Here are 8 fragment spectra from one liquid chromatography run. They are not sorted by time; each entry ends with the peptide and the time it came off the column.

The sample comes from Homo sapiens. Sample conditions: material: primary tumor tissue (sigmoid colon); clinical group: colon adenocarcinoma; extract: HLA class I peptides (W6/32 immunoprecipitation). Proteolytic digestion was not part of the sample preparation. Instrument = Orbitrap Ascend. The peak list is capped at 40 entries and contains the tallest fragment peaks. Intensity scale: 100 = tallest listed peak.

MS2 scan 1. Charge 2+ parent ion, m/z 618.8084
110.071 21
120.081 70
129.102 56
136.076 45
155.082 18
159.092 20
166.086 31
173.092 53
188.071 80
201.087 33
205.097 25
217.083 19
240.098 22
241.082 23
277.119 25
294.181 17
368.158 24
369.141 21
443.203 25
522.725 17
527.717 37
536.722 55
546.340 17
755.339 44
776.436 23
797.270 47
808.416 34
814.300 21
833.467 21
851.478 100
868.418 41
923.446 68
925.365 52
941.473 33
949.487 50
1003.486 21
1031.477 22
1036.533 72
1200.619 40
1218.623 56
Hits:
  AELDGETNLKF, 99%
What each peak is:
- Imm-F, 120.081
- y1, 166.086
- a2, 173.092
- b2, 201.087
- y2, 294.181
- y7, 808.416
- y8, 923.446
- y9, 1036.533
Recorded at 74.8 min

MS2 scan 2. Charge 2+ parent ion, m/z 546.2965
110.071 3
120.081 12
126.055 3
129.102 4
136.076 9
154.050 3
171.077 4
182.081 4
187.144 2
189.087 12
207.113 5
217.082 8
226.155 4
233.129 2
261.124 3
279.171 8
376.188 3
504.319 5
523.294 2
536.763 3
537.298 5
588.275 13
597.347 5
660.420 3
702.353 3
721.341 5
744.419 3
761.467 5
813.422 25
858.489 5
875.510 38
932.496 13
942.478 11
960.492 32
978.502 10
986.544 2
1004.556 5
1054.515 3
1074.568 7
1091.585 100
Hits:
  SENTRPKFL, 99%
What each peak is:
- Imm-F, 120.081
- a2, 189.087
- b2, 217.082
- PK internal, 226.155
- y2, 279.171
- y4, 504.319
- b5, 588.275
- y5, 660.420
- y6, 761.467
- b7, 813.422
- y7-17, 858.489
- y7, 875.510
- a8, 932.496
- b8-18, 942.478
- b8, 960.492
- y8-18, 986.544
- y8, 1004.556
- parent, 1091.585
Recorded at 45.5 min

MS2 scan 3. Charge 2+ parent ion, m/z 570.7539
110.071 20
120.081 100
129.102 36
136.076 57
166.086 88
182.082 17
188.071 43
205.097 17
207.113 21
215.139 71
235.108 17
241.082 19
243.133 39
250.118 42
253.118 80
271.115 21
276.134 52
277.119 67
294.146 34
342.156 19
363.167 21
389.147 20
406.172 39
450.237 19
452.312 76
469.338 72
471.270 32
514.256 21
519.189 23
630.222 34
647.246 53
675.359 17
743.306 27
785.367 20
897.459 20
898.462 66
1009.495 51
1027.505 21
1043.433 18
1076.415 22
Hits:
  QENM(+15.99)QIQSF, 99%
What each peak is:
- Imm-F, 120.081
- y1, 166.086
- y2-18, 235.108
- b2-17, 241.082
- y2, 253.118
- y3-18, 363.167
- b4, 519.189
- b5-17, 630.222
- b5, 647.246
- b6-17, 743.306
Recorded at 53.0 min

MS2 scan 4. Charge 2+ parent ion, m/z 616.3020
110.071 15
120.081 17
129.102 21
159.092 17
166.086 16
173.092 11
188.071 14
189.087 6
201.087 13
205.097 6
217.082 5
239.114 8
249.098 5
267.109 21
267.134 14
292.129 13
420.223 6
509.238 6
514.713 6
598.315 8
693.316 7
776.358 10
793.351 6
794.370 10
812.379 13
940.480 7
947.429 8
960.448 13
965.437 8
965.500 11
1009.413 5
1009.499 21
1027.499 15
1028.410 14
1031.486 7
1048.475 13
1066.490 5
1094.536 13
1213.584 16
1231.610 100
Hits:
  HEIETTTKSW, 99%
What each peak is:
- Imm-H, 110.071
- Imm-W, 159.092
- y1, 205.097
- a2, 239.114
- b2-18, 249.098
- b2, 267.109
- y2, 292.129
- y3, 420.223
- b4, 509.238
- b6-18, 693.316
- b7-18, 794.370
- b7, 812.379
- b8, 940.480
- y8, 965.500
- b9-18, 1009.499
- b9, 1027.499
- y9, 1094.536
Apparently also in the isolation window: AEAPEHGTTATF/2 at m/z 616.28, with y1 166.086, b2 201.087, y2 267.134, b8 793.351, y9 960.448, b10 965.437, y10 1031.486
Recorded at 39.2 min

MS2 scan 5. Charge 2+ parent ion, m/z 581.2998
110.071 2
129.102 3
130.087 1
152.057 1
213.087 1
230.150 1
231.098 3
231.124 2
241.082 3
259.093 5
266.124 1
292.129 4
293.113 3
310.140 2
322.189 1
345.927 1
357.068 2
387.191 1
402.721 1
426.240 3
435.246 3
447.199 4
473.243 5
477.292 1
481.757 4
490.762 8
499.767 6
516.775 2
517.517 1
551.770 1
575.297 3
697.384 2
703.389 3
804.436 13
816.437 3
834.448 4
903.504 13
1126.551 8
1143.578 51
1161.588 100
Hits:
  EEVTKKHQY, 99%
What each peak is:
- Imm-H, 110.071
- a2, 231.098
- b2-18, 241.082
- b2, 259.093
- y2-18, 292.129
- y2-17, 293.113
- y2, 310.140
- y6(2+), 402.721
- y3, 447.199
- b8-18(2+), 481.757
- b8(2+), 490.762
- y8(2+), 516.775
- y4, 575.297
- b6-18, 697.384
- y5, 703.389
- y6, 804.436
- b7-18, 834.448
- y7, 903.504
- parent, 1161.588
Recorded at 11.0 min

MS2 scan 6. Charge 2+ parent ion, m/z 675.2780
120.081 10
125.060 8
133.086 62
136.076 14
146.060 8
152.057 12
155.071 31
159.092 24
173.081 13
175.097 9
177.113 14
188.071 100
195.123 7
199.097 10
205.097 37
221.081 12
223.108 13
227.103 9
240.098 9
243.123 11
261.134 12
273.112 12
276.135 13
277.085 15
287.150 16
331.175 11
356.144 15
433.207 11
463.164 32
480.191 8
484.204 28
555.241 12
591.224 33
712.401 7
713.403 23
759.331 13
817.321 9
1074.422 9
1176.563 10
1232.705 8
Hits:
  M(+15.99)EWQPEEQAW, 99%
What each peak is:
- Imm-W, 159.092
- y1, 205.097
- y2, 276.135
- b2, 277.085
- PEE internal, 356.144
- b3, 463.164
- QPEE internal, 484.204
- PEEQA internal, 555.241
- b4, 591.224
- y6, 759.331
- b6, 817.321
- b8, 1074.422
Recorded at 85.4 min

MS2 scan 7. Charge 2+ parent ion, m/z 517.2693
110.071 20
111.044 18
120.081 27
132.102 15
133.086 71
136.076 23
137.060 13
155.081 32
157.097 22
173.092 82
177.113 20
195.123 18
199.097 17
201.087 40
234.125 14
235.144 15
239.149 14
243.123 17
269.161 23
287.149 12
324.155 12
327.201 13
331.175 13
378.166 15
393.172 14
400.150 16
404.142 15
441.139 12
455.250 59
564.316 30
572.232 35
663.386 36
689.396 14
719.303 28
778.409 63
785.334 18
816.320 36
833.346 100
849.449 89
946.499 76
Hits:
  SPADVIREF, 99%
What each peak is:
- Imm-F, 120.081
- a2, 157.097
- y4, 564.316
- y5, 663.386
- y6, 778.409
- y7, 849.449
- y8, 946.499
Recorded at 84.3 min

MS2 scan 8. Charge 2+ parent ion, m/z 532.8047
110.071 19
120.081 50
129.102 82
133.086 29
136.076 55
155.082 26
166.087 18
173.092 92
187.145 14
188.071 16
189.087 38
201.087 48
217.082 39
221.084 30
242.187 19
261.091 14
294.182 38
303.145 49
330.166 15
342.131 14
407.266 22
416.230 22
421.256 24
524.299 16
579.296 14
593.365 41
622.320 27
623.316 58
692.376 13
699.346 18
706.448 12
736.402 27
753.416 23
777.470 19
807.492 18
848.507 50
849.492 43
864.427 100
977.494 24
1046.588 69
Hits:
  QETLSVLKF, 99%
What each peak is:
- Imm-F, 120.081
- y1, 166.087
- y2, 294.182
- b3-17, 342.131
- y3, 407.266
- y5, 593.365
- y6, 706.448
- b7-18, 753.416
- y7, 807.492
Apparently also in the isolation window: AEGDLYLHF/2 at m/z 532.76, with b2 201.087, y2 303.145, y3 416.230, y4 579.296, y5 692.376, y7 864.427
Recorded at 91.4 min